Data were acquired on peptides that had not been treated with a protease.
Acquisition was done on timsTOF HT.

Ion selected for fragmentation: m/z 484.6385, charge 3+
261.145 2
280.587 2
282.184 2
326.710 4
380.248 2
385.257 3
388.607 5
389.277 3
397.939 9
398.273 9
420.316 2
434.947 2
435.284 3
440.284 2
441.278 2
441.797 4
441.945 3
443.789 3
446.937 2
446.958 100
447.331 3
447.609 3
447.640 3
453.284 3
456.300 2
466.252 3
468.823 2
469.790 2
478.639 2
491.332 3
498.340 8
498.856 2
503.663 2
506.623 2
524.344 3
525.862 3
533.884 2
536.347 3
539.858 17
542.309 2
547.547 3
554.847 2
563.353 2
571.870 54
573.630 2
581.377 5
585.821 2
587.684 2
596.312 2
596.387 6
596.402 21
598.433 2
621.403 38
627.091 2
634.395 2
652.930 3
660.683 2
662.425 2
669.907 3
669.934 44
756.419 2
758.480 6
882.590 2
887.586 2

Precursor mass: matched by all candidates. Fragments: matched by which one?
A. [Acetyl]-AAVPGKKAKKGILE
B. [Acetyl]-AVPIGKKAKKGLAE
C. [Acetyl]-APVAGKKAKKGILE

Candidate C. Matched b and y ions per candidate: 7 for A, 3 for B and 9 for C.

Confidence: firm, 99%
Assignments:
261.145 y_2
758.480 y_7
443.789 y_8++
536.347 y_10++
571.870 y_11++
621.403 y_12++
669.934 y_13++
446.958 y_13+++
596.387 b_12++
652.930 b_13++
542.309 y_5-NH3
435.284 y_8-NH3++
563.353 y_11-NH3++
282.184 a_3
478.639 parent-H2O+++
385.257 internal-AGKK
453.284 internal-PVAGK
581.377 internal-PVAGKK